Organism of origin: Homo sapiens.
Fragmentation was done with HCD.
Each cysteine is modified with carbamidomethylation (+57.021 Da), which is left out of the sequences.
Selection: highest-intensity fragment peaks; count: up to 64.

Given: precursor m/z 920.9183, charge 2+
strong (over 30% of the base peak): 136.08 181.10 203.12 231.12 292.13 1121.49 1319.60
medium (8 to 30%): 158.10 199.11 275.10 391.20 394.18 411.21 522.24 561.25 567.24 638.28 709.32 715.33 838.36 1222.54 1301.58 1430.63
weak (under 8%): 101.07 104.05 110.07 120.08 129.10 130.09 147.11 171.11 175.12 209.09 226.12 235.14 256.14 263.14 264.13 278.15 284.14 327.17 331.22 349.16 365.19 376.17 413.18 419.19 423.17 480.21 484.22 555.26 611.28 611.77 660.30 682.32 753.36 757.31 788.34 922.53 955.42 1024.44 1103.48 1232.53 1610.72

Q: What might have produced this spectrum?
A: MVYQPTPWEAASDSMK - 99%

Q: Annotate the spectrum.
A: 1319.60 -> y12, 231.12 -> b2, 136.08 -> imm(Y), 203.12 -> a2, 292.13 -> int(YQ), 1121.49 -> y10, 181.10 -> int(PT-H2O), 561.25 -> y10++, 394.18 -> b3, 709.32 -> y7, 567.24 -> y5, 838.36 -> y8, 638.28 -> y6, 1301.58 -> y12-H2O, 715.33 -> y13-H2O++, 1430.63 -> y13-NH3, 1222.54 -> y11, 522.24 -> b4, 391.20 -> int(VYQ), 199.11 -> int(PT), 413.18 -> int(PWE), 1024.44 -> y9, 129.10 -> y1-H2O, 101.07 -> imm(Q), 147.11 -> y1, 284.14 -> int(PW), 365.19 -> y3, 660.30 -> y12++, 171.11 -> int(PT-CO), 104.05 -> imm(M), 555.26 -> int(PWEAA), 484.22 -> int(PWEA), 263.14 -> int(VY), 1610.72 -> y14, 611.77 -> y11++, 376.17 -> b3-H2O, 480.21 -> y4, 130.09 -> y1-NH3, 611.28 -> int(PTPWE), 226.12 -> int(QP), 682.32 -> int(PTPWEA), 235.14 -> int(VY-CO), 256.14 -> int(PW-CO), 1103.48 -> y10-H2O, 327.17 -> int(QPT), 278.15 -> y2, 264.13 -> int(YQ-CO)

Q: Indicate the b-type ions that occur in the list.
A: b2, b3 and b4.

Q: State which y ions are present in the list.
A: y1, y2, y3, y4, y5, y6, y7, y8, y9, y10, y11, y12 and y14.

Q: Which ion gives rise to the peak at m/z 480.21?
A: The peak at m/z 480.21 belongs to y4, i.e. the last 4 residues (DSMK), charge 1+.